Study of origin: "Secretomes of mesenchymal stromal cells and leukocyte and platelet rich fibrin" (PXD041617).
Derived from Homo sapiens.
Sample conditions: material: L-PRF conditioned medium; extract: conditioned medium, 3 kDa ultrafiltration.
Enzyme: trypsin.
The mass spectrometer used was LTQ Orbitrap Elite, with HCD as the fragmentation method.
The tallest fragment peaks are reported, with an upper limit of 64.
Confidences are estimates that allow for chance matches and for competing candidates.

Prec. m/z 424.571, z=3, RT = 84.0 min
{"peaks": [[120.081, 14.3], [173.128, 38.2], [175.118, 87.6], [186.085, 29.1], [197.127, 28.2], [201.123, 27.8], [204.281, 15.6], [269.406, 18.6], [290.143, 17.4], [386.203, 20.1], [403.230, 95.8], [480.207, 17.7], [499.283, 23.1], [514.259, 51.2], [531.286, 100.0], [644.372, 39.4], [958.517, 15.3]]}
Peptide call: LSLNAELQLDR (0.99)
Mods: none; Formula: C54H94N16O19; Explained intensity: 83%; Bond coverage: 7 of 10; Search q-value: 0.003; Species: Homo sapiens; Neutral mass: 1270.691 Da; Stretches of unproven order: L1-S2, L3-A5
Assigned peaks: {"a2": 173.128, "y1": 175.118, "int(NA)": 186.085, "b2": 201.123, "y2": 290.143, "y3-NH3": 386.203, "y3": 403.230, "b5": 499.283, "y4-NH3": 514.259, "y4": 531.286, "y5": 644.372}